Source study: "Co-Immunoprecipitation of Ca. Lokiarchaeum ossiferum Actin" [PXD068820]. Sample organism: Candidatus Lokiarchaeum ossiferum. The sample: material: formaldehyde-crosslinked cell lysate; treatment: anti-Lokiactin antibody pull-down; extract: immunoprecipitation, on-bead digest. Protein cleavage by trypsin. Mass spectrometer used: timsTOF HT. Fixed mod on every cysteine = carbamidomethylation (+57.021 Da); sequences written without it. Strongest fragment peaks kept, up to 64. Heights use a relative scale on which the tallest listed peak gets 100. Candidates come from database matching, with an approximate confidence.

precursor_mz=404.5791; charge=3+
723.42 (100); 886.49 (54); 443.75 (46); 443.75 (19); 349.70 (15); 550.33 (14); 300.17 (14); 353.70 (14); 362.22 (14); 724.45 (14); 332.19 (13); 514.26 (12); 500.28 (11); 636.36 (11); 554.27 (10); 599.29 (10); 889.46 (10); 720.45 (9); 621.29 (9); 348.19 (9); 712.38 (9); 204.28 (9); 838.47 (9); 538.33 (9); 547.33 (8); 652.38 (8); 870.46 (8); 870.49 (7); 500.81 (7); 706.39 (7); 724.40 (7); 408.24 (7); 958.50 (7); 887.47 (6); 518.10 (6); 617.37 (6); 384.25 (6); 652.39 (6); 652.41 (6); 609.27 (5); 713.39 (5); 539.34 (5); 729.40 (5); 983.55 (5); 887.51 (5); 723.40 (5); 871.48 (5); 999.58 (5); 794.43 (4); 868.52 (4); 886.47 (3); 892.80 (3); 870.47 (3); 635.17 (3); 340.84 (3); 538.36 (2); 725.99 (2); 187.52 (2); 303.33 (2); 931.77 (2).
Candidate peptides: {"IVIYANHLLR": "90%"}
Formula: C57H94N16O13 | Precursor error: -2.6 ppm | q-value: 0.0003 | From protein: phosphoenolpyruvate mutase (NEF87_004219, A0ABY6HWM8) | Measured neutral mass: 1210.715 Da
Ions assigned:
mz,ion
353.70,y6-NH3²⁺
362.22,y6²⁺
384.25,y3-NH3
443.75,y7²⁺
500.28,y8²⁺
652.39,y5
706.39,y6-NH3
723.42,y6
794.43,b7-NH3
886.49,y7
999.58,y8